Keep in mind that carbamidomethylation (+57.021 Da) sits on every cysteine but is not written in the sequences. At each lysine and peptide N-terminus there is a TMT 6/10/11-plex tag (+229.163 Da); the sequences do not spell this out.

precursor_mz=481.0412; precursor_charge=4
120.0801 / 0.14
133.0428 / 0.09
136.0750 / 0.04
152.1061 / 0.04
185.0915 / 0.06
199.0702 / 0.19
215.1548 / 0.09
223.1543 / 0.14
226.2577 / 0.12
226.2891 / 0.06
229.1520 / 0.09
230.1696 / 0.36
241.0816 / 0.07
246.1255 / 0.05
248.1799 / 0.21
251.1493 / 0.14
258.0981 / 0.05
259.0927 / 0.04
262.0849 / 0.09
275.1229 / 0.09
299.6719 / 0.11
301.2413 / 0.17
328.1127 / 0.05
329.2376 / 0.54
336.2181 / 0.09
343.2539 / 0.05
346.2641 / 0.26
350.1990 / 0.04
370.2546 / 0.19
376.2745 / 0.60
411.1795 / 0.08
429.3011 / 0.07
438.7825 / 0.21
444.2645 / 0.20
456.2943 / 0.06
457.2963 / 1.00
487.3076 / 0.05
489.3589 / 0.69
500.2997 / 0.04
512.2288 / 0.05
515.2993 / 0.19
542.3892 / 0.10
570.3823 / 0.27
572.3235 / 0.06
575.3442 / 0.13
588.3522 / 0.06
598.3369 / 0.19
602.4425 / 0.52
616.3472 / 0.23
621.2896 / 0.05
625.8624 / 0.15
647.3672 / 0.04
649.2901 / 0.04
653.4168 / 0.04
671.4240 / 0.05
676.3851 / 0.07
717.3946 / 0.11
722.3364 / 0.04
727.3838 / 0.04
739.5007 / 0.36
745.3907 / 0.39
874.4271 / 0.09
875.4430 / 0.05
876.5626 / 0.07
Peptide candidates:
  VQLTTCIHHIIK - 0.99
PTMs: only the fixed ones
Elemental formula: C81[13C]8H151N21[15N]2O21S
Error: -1.4 ppm
Bond coverage: 10 of 11
Source protein: Importin-7 (IPO7, O95373)
Position in protein: 108-119
Species: Homo sapiens
Residues whose order the peaks leave open: C6-I7
Fragment matches:
  133.0428 imm. C(cam)
  223.1543 IH-28 internal
  230.1696 whole tag
  251.1493 IH internal
  262.0849 TC internal
  275.1229 HH internal
  301.2413 a1
  329.2376 b1
  370.2546 y4^2+
  376.2745 y1
  411.1795 CIH internal
  429.3011 a2
  438.7825 y5^2+
  457.2963 b2
  489.3589 y2
  512.2288 TCIH internal
  542.3892 a3
  570.3823 b3
  575.3442 y7^2+
  602.4425 y3
  625.8624 y8^2+
  653.4168 b4-18
  671.4240 b4
  676.3851 y9^2+
  739.5007 y4
  876.5626 y5

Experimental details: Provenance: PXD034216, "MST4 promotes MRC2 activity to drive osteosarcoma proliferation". This sample is of Homo sapiens origin. The sample: strain: SaOS-2; material: osteosarcoma cells; tmt mix: MST4 overexpression and empty vector control, three replicates each. Digest: trypsin. Acquisition: HCD on Orbitrap Fusion.